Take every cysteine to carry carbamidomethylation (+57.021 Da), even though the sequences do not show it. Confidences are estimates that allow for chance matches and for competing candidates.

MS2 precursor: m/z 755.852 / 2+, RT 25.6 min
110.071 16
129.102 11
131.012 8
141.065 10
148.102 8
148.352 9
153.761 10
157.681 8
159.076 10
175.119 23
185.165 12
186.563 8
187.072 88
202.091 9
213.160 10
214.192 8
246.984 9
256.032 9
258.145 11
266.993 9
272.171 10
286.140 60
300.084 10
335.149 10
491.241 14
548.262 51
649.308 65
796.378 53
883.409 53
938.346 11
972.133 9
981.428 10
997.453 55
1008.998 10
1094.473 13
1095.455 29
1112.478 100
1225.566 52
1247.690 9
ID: GEVLDNSFTGGVCR (99%)
PTMs: only the fixed ones
Theoretical neutral mass: 1509.6882 Da
Matched intensity: 78%
Backbone bonds with an ion: 11 of 13
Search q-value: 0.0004
Precursor neutral mass: 1509.689 Da
Order taken from the database: G1-E2, G11-V12
Peak annotations: a2 159.076 | y1 175.119 | internal VL-CO 185.165 | b2 187.072 | internal VL 213.160 | a3 258.145 | b3 286.140 | y2 335.149 | y4 491.241 | y5 548.262 | y6 649.308 | y7 796.378 | y8 883.409 | y9 997.453 | y10-H2O 1094.473 | y10-NH3 1095.455 | y10 1112.478 | y11 1225.566

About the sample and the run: Digested with trypsin. For these measurements the instrument was Q Exactive.